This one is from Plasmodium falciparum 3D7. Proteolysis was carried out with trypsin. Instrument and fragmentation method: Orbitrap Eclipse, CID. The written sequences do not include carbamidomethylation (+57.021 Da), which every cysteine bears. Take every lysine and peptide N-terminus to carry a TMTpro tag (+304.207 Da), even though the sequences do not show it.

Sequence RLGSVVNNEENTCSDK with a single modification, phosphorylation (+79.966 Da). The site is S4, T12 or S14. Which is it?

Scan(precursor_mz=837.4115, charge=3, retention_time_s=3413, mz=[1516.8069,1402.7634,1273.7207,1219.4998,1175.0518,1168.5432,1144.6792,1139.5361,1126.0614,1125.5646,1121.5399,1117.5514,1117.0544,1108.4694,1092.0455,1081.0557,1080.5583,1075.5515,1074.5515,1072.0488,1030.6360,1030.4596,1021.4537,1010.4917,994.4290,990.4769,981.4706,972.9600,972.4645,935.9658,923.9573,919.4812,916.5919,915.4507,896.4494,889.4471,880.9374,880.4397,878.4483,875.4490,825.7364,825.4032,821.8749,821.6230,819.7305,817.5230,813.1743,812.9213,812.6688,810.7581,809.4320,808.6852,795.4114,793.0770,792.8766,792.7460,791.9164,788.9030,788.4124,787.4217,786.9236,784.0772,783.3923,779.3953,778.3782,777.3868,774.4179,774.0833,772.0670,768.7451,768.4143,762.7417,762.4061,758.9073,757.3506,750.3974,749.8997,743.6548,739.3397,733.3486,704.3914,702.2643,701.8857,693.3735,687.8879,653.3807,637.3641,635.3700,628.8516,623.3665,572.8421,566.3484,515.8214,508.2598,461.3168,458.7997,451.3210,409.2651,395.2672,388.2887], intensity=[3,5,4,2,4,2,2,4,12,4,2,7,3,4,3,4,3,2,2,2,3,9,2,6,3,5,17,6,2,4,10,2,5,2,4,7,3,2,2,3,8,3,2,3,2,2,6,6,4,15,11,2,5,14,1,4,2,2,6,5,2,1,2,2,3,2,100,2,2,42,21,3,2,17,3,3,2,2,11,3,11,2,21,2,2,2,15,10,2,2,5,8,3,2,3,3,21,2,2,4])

Supporting ion data: y3 at 733.3486, b12^2+ at 809.4320 and b13^2+ at 889.4471. Fit: S14, not T12. Compatible with b9^2+ at 637.3641, b10^2+ at 701.8857 and b11^2+ at 758.9073: S14. Not compatible: S4. Position of the modification: S14. Written out: RLGSVVNNEENTCS[+79.9663]DK.

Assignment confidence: 99%
Ions assigned: {"409.27": "b5^2+", "451.32": "y1", "458.80": "b6^2+", "461.32": "b1", "515.82": "b7^2+", "566.35": "y2", "572.84": "b8^2+", "628.85": "b9-NH3^2+", "635.37": "y3-H3PO4", "637.36": "b9^2+", "693.37": "b10-NH3^2+", "701.89": "b10^2+", "733.35": "y3", "749.90": "b11-H2O^2+", "750.40": "b11-NH3^2+", "758.91": "b11^2+", "809.43": "b12^2+", "817.52": "b5", "880.44": "b13-H2O^2+", "880.94": "b13-NH3^2+", "889.45": "b13^2+", "896.45": "y5-H3PO4", "916.59": "b6", "923.96": "b14-H3PO4^2+", "981.47": "b15-H3PO4^2+", "994.43": "y5", "1010.49": "y6-H3PO4", "1021.45": "b15-H2O^2+", "1030.46": "b15^2+", "1030.64": "b7", "1108.47": "y6", "1139.54": "y7-H3PO4", "1144.68": "b8", "1219.50": "y7-H2O", "1273.72": "b9", "1402.76": "b10", "1516.81": "b11"}